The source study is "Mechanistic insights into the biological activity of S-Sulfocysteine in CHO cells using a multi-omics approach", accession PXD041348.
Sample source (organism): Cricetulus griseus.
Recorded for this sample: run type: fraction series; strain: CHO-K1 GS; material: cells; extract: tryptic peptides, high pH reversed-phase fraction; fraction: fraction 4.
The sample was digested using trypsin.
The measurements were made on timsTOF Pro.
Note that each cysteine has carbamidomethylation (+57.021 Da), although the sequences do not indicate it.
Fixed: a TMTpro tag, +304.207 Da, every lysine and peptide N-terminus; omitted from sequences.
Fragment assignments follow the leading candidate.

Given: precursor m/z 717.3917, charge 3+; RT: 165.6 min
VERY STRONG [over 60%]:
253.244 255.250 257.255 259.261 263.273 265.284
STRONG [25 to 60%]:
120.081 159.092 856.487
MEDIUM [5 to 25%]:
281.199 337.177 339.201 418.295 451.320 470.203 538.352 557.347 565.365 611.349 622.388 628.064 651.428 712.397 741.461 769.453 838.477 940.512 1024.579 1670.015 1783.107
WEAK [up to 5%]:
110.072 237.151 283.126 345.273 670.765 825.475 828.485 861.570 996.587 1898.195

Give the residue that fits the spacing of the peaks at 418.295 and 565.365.
The gap amounts to 147.070; the matching residue is phenylalanine (F) at residue mass 147.068.

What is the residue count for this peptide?
Its length is 13 residues.

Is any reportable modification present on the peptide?
No, there is none to report.

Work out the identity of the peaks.
159.092 -> Imm-W; 120.081 -> Imm-F; 856.487 -> b5+; 712.397 -> y3+; 611.349 -> y2+; 769.453 -> b4+; 622.388 -> b3+; 838.477 -> b5-H2O+; 1024.579 -> b7+; 451.320 -> y1+; 741.461 -> a4+; 940.512 -> y5+; 565.365 -> b2+; 418.295 -> b1+; 470.203 -> internal PAWD; 996.587 -> a7+; 825.475 -> y4+

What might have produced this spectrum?
  LFGFSPAWDLTCK	0.99

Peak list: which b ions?
b1, b2, b3, b4, b5 and b7.

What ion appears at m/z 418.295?
The peak at m/z 418.295 is the ion b1+, which here means the first residue (L), charge 1+.